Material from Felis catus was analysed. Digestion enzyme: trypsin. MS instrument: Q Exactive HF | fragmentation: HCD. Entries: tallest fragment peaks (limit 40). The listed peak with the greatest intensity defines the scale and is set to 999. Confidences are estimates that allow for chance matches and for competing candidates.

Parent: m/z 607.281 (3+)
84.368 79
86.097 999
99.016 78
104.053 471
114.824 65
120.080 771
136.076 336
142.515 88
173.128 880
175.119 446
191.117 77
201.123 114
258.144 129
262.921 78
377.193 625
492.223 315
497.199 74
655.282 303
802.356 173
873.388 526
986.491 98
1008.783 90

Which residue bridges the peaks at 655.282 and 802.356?
The two peaks differ by 147.074; this matches phenylalanine (F), residue mass 147.068.

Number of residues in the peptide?
Peptide length = 16 residues.

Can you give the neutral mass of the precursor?
From (m/z − 1.00728) × 3 we get 1818.821 Da.

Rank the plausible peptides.
TVGMLSNMIAFYDMAR
Probability: 99%

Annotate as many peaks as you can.
y1+	175.119
y3+	377.193
y4+	492.223
y5+	655.282
y6+	802.356
y7+	873.388
b2+	201.123
b3+	258.144
a2+	173.128
int AFYD	497.199
immonium L/I	86.097
immonium M	104.053
immonium F	120.080
immonium Y	136.076

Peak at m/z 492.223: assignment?
Identity of m/z 492.223: y4+ - the last 4 residues (DMAR), charge 1+.

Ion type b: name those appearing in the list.
b2 and b3.

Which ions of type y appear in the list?
y1, y3, y4, y5, y6 and y7.

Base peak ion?
m/z: 86.097 | Ion: immonium L/I | Description: the immonium ion of leucine or isoleucine